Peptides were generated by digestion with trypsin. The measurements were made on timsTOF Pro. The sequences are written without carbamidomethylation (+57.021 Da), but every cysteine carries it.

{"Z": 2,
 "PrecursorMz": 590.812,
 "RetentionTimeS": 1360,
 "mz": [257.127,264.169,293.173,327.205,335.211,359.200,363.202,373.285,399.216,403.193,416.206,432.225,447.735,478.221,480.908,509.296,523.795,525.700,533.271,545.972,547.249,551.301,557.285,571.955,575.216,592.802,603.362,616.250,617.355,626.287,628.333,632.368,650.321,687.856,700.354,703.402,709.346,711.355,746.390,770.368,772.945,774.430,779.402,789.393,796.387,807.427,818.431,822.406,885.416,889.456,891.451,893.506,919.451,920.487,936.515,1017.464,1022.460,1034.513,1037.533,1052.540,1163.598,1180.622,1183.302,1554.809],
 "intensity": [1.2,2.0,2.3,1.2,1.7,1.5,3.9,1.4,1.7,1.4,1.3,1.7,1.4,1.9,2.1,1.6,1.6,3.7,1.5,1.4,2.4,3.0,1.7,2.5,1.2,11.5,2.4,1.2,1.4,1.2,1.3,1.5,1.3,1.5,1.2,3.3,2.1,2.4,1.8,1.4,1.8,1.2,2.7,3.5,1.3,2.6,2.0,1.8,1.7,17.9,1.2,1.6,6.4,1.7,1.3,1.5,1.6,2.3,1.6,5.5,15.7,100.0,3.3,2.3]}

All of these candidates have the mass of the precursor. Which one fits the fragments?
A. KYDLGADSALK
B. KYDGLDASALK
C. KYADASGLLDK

C
Compare the matched b and y ions: 4 for A, 4 for B and 8 for C.

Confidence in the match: firm
Fragment ions:
- y6, 632.368
- y7 +A, 703.402
- y8 +D, 818.431
- y9 +A, 889.456
- y10 +Y, 1052.540
- b3 +KYA, 363.202
- b4 +D, 478.221
- b10, 1034.513
- b8-NH3, 789.393
- a2, 264.169
- a3, 335.211
- p, 1180.622